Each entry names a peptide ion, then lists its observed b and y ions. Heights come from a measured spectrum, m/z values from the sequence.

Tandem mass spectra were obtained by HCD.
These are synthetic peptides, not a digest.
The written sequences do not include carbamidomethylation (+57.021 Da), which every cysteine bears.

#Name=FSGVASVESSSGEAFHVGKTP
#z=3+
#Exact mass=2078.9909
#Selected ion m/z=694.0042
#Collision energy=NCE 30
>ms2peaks
116.071; 85 = y1,
217.118; 55 = y2,
235.108; 72 = b2,
292.129; 76 = b3,
319.685; 6 = y6(2+),
391.198; 50 = b4,
402.235; 39 = y4,
462.235; 23 = b5,
501.303; 16 = y5,
549.267; 11 = b6,
565.285; 6 = y11(2+),
608.801; 18 = y12(2+),
638.362; 31 = y6,
648.335; 4 = b7,
652.318; 29 = y13(2+),
716.839; 58 = y14(2+),
766.373; 31 = y15(2+),
785.430; 14 = y7,
809.889; 58 = y16(2+),
845.408; 100 = y17(2+),
856.468; 17 = y8,
894.942; 10 = y18(2+),
923.453; 43 = y19(2+),
966.969; 26 = y20(2+),
982.971; 5 = b20(2+),
1042.532; 22 = y10,
1129.564; 24 = y11,
1216.596; 37 = y12,
1303.628; 33 = y13,
1432.670; 19 = y14

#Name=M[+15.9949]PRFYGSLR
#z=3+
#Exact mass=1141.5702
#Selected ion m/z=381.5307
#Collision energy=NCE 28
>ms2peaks
144.605; 1 = y2(2+),
175.119; 12 = y1,
188.121; 4 = y3(2+),
201.102; 1 = b3(2+),
216.632; 1 = y4(2+),
274.636; 2 = b4(2+),
288.203; 13 = y2,
298.164; 1 = y5(2+),
375.235; 25 = y3,
401.197; 6 = b3,
432.257; 100 = y4,
449.748; 11 = y7(2+),
498.275; 95 = y8(2+),
548.265; 18 = b4,
595.320; 13 = y5,
711.328; 1 = b5,
742.388; 7 = y6,
768.350; 1 = b6

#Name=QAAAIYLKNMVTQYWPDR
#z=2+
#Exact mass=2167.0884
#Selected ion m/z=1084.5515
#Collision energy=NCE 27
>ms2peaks
175.119; 47 = y1,
342.177; 46 = b4,
387.199; 100 = y3,
455.261; 16 = b5,
573.278; 52 = y4,
618.325; 56 = b6,
731.409; 25 = b7,
857.424; 21 = y13(2+),
949.485; 16 = y15(2+),
965.448; 18 = y7,
1064.516; 41 = y8,
1309.599; 85 = y10,
1437.694; 44 = y11

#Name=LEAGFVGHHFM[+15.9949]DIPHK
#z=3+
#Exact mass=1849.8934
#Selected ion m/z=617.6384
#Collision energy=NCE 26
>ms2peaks
147.113; 10 = y1,
243.134; 74 = b2,
284.172; 4 = y2,
314.171; 10 = b3,
371.193; 6 = b4,
381.224; 25 = y3,
494.309; 10 = y4,
518.261; 4 = b5,
520.753; 4 = y8(2+),
548.272; 3 = b10(2+),
589.282; 6 = y9(2+),
667.327; 18 = y11(2+),
674.351; 3 = b7,
679.303; 3 = b12(2+),
735.845; 3 = b13(2+),
740.861; 17 = y12(2+),
769.372; 34 = y13(2+),
804.891; 100 = y14(2+),
852.901; 4 = b15(2+),
869.412; 23 = y15(2+),
1040.498; 4 = y8

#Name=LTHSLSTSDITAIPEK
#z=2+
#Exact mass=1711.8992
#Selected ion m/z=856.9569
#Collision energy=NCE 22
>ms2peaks
147.113; 9 = y1,
352.198; 8 = b3,
373.208; 100 = y3,
486.292; 13 = y4,
552.314; 7 = b5,
639.346; 12 = b6,
749.891; 62 = y14(2+),
1055.537; 6 = b10,
1074.568; 10 = y10,
1161.600; 26 = y11,
1227.622; 10 = b12,
1274.684; 12 = y12,
1340.706; 71 = b13,
1361.716; 12 = y13

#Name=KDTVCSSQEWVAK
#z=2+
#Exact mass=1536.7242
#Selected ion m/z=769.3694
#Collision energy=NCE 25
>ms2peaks
147.113; 40 = y1,
218.150; 88 = y2,
244.129; 48 = b2,
317.218; 37 = y3,
345.177; 17 = b3,
444.245; 31 = b4,
503.298; 32 = y4,
518.224; 7 = b9(2+),
547.750; 6 = y9(2+),
604.276; 16 = b5,
611.264; 19 = b10(2+),
632.340; 9 = y5,
660.798; 10 = b11(2+),
691.308; 11 = b6,
696.317; 9 = b12(2+),
847.431; 16 = y7,
906.399; 5 = b8,
934.463; 47 = y8,
1035.441; 55 = b9,
1094.494; 100 = y9,
1193.562; 29 = y10,
1221.521; 39 = b10,
1294.610; 40 = y11,
1320.589; 70 = b11,
1391.626; 35 = b12,
1409.637; 65 = y12

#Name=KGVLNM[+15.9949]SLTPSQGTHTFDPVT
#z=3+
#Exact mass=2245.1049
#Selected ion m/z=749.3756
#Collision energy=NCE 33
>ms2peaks
110.071; 16 = imm H,
120.066; 56 = y1,
186.124; 1 = b2,
219.134; 5 = y2,
285.192; 8 = b3,
316.187; 13 = y3,
330.181; 6 = b6(2+),
373.697; 4 = b7(2+),
398.276; 11 = b4,
480.763; 23 = b9(2+),
512.319; 3 = b5,
665.345; 2 = b13(2+),
746.387; 12 = b7,
784.398; 12 = b15(2+),
834.922; 11 = b16(2+),
859.471; 20 = b8,
908.457; 4 = b17(2+),
960.518; 28 = b9,
965.970; 100 = b18(2+),
974.458; 3 = y9,
1014.496; 11 = b19(2+),
1064.031; 4 = b20(2+),
1144.603; 2 = b11,
1286.601; 2 = y12

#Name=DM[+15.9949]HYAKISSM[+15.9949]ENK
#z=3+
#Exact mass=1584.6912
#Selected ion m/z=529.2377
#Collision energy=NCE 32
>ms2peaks
147.113; 15 = y1,
261.156; 37 = y2,
263.070; 15 = b2,
312.637; 2 = y5(2+),
356.153; 4 = y6(2+),
381.666; 10 = b6(2+),
390.198; 5 = y3,
400.129; 22 = b3,
412.695; 4 = y7(2+),
438.208; 21 = b7(2+),
476.742; 11 = y8(2+),
481.724; 4 = b8(2+),
512.261; 14 = y9(2+),
525.240; 5 = b9(2+),
537.234; 8 = y4,
563.192; 27 = b4,
593.792; 37 = y10(2+),
624.266; 27 = y5,
634.229; 40 = b5,
662.322; 54 = y11(2+),
711.298; 100 = y6,
720.300; 2 = b12(2+),
762.324; 19 = b6,
824.382; 25 = y7,
875.408; 3 = b7,
952.477; 4 = y8,
962.440; 2 = b8,
1023.514; 8 = y9,
1186.577; 2 = y10

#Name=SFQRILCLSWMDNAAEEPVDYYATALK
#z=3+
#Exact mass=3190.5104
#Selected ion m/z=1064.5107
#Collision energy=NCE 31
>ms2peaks
147.113; 10 = y1,
235.108; 3 = b2,
260.197; 8 = y2,
331.234; 11 = y3,
432.282; 23 = y4,
453.237; 5 = b7(2+),
503.319; 25 = y5,
509.779; 2 = b8(2+),
519.267; 13 = b4,
553.295; 4 = b9(2+),
570.800; 24 = y10(2+),
632.352; 16 = b5,
646.334; 4 = b10(2+),
666.382; 22 = y6,
745.436; 47 = b6,
769.368; 2 = b12(2+),
826.390; 3 = b13(2+),
829.445; 23 = y7,
861.908; 30 = b14(2+),
897.427; 3 = b15(2+),
905.466; 19 = b7,
944.472; 24 = y8,
1018.550; 41 = b8,
1043.541; 8 = y9,
1105.582; 37 = b9,
1140.594; 100 = y10,
1269.636; 26 = y11,
1291.662; 20 = b10,
1398.679; 26 = y12,
1422.702; 10 = b11,
1469.716; 28 = y13,
1537.729; 8 = b12,
1540.753; 8 = y14,
1651.772; 4 = b13,
1654.796; 3 = y15,
1722.809; 2 = b14,
1769.823; 3 = y16

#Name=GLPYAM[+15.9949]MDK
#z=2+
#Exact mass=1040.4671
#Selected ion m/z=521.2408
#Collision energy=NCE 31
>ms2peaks
147.113; 6 = y1,
171.113; 7 = b2,
262.140; 3 = y2,
268.166; 1 = b3,
387.662; 1 = y6(2+),
393.180; 4 = y3,
436.188; 100 = y7(2+),
540.216; 6 = y4,
611.253; 36 = y5,
774.316; 37 = y6,
780.342; 1 = b7,
871.369; 28 = y7

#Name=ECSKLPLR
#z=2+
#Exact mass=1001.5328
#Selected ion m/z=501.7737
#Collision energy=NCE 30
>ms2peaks
175.119; 19 = y1,
288.203; 3 = y2,
290.081; 15 = b2,
313.721; 4 = y5(2+),
357.237; 8 = y6(2+),
377.113; 3 = b3,
385.256; 100 = y3,
437.252; 33 = y7(2+),
498.340; 58 = y4,
505.208; 2 = b4,
618.292; 7 = b5,
626.435; 23 = y5,
713.467; 67 = y6,
715.344; 1 = b6,
828.428; 2 = b7

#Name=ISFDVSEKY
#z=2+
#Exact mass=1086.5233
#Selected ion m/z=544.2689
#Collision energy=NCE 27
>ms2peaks
182.081; 7 = y1,
201.123; 39 = b2,
310.176; 13 = y2,
348.192; 1 = b3,
439.219; 4 = y3,
444.211; 10 = y7(2+),
463.219; 7 = b4,
487.727; 2 = y8(2+),
526.251; 24 = y4,
562.287; 3 = b5,
625.319; 19 = y5,
649.319; 1 = b6,
740.346; 31 = y6,
778.362; 1 = b7,
887.415; 82 = y7,
906.457; 2 = b8,
974.447; 100 = y8